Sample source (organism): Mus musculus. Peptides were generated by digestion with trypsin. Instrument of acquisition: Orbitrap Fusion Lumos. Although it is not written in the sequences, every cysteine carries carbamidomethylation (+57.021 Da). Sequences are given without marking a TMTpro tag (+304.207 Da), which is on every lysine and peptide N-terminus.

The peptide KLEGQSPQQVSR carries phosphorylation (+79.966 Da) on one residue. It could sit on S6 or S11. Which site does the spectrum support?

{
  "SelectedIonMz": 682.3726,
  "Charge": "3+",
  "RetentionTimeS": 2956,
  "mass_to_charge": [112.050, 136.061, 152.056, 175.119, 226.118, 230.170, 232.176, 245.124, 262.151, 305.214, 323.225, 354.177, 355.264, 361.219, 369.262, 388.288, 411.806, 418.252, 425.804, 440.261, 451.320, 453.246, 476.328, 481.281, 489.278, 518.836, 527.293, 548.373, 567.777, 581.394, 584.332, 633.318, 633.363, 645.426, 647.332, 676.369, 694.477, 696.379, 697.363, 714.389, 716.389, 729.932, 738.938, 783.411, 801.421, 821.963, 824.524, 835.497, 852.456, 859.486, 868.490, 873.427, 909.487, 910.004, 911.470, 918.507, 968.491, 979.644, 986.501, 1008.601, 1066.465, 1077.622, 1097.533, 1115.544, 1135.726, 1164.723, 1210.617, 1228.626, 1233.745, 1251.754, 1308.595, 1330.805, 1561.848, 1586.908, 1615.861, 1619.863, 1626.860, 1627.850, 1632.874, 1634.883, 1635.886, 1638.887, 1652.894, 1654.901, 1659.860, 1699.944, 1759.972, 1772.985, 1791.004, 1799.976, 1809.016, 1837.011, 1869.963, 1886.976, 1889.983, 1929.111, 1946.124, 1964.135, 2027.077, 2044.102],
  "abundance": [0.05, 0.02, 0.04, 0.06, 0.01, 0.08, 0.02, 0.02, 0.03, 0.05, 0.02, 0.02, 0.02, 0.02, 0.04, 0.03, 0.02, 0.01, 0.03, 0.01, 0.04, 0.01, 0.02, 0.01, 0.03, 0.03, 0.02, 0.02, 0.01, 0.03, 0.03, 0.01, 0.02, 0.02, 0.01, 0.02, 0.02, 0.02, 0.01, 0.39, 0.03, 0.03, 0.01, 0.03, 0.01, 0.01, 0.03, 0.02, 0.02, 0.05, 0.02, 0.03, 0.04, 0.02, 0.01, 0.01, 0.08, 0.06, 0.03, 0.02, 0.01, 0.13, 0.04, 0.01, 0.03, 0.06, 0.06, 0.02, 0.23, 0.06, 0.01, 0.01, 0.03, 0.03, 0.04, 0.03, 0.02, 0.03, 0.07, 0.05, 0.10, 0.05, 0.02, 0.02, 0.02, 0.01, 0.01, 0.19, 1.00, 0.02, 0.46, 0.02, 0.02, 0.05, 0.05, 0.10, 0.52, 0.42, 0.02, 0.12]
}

The site is S6, that is, KLEGQS[Phospho]PQQVSR. y2 at 262.151, y4 at 489.278 and y6 at 714.389 will fit S6 but will not fit S11.

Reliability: 99%
Labelled peaks: 175.119 is y1, 262.151 is y2, 361.219 is y3, 489.278 is y4, 714.389 is y6, 1066.465 is y9, 1308.595 is y11, 369.262 is b1^2+, 425.804 is b2^2+, 979.644 is b3, 518.836 is b4^2+, 1164.723 is b5, 245.124 is y2-NH3, 696.379 is y6-H2O, 697.363 is y6-NH3, 783.411 is y7-H3PO4, 911.470 is y8-H3PO4, 968.491 is y9-H3PO4, 1097.533 is y10-H3PO4, 1210.617 is y11-H3PO4, 1233.745 is b6-H3PO4, 1330.805 is b7-H3PO4, 729.932 is b8-H3PO4^2+, 1586.908 is b9-H3PO4, 676.369 is p-H2O^3+, 354.177 is internal PQQ, 453.246 is internal PQQV, 305.214 is intact tag